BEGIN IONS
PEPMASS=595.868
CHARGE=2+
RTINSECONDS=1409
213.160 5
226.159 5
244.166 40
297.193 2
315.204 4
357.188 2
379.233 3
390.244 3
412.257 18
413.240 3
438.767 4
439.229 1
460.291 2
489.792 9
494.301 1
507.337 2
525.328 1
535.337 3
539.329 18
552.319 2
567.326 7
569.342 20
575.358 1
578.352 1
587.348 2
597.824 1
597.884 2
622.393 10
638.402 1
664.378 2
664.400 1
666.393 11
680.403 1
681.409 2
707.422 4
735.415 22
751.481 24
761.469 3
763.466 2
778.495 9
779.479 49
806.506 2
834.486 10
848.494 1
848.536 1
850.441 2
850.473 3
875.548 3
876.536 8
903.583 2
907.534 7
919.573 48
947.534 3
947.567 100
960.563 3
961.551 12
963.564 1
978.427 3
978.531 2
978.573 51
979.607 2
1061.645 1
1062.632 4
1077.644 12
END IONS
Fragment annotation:
m/z 947.567: b9
m/z 978.573: y9
m/z 779.479: b7
m/z 919.573: a9
m/z 244.166: y2
m/z 751.481: a7
m/z 569.342: b5
m/z 412.257: y4
m/z 539.329: y10^2
m/z 961.551: y9-17
m/z 1077.644: y10
m/z 666.393: b6
m/z 622.393: y6
m/z 778.495: y7
m/z 489.792: y9^2
m/z 876.536: b8
m/z 907.534: y8
m/z 213.160: b2
m/z 438.767: b8^2
m/z 315.204: y3
m/z 390.244: b7^2
m/z 960.563: y9-18
m/z 761.469: b7-18
m/z 379.233: PLPA internal
m/z 413.240: b4
m/z 587.348: p-17^2
m/z 357.188: AER internal
m/z 297.193: y3-18
m/z 552.319: b5-17
m/z 638.402: a6
m/z 848.536: a8
Likeliest peptide: LVAERPLPAPK - 0.99
Mods: none | Elemental formula: C55H95N15O14 | Intensity explained: 82% | Observed mass: 1189.721 Da

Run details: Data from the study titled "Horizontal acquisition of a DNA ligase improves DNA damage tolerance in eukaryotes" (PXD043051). The sample was taken from Adineta vaga. Sample details: material: whole animal soluble protein extract. The peptides result from digestion with trypsin. Instrument | timsTOF Pro.